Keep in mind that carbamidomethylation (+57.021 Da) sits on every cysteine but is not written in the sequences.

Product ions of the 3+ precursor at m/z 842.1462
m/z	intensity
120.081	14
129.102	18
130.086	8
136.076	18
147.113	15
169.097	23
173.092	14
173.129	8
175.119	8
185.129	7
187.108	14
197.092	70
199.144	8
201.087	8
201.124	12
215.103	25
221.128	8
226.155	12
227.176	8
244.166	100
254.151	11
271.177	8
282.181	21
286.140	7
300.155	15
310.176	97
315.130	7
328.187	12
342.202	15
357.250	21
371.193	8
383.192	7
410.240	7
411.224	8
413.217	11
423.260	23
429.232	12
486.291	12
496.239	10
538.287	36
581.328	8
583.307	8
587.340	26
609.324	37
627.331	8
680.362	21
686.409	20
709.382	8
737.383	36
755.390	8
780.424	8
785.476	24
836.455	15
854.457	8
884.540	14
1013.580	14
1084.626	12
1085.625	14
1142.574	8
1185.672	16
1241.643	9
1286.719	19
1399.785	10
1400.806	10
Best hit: [Acetyl]-TALLDAAGVASLLTTAEVVVTEIPK
Match probability: 99%
Formula: C113H194N26O38 | Monoisotopic mass: 2523.4047 Da
What each peak is:
- 147.11: y_1 +K
- 244.17: y_2 +P
- 357.25: y_3 +I
- 486.29: y_4 +E
- 587.34: y_5 +T
- 686.41: y_6 +V
- 785.48: y_7 +V
- 884.54: y_8 +V
- 1013.58: y_9 +E
- 1084.63: y_10 +A
- 1185.67: y_11 +T
- 1286.72: y_12 +T
- 215.10: b_2 +[Acetyl]-TA
- 328.19: b_3 +L
- 627.33: b_6 +LDA
- 755.39: b_8 +AG
- 854.46: b_9 +V
- 129.10: y_1-H2O
- 130.09: y_1-NH3
- 226.16: y_2-H2O
- 197.09: b_2-H2O
- 310.18: b_3-H2O
- 423.26: b_4-H2O
- 538.29: b_5-H2O
- 609.32: b_6-H2O
- 680.36: b_7-H2O
- 737.38: b_8-H2O
- 187.11: a_2
- 173.09: int(TA)
- 173.13: int(SL-CO)
- 185.13: int(AL)
- 199.14: int(VV)
- 201.09: int(AE)
- 201.12: int(SL)
- 227.18: int(LL)
- 300.16: int(LDA)
- 315.13: int(DAAG)
- 342.20: int(LLD)
- 371.19: int(LDAA)
- 429.23: int(VVTE)
- 1085.63: y_10 M+1

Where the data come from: Organism of origin: Homo sapiens. Experimental condition: clinical group: histologically normal; time: adult; material: heart; extract: SDS-PAGE gel protein fractionation; method: gel fractionation, LTQ Orbitrap Elite; fraction: 11. The enzyme used for digestion was trypsin. Fragmentation was carried out by HCD.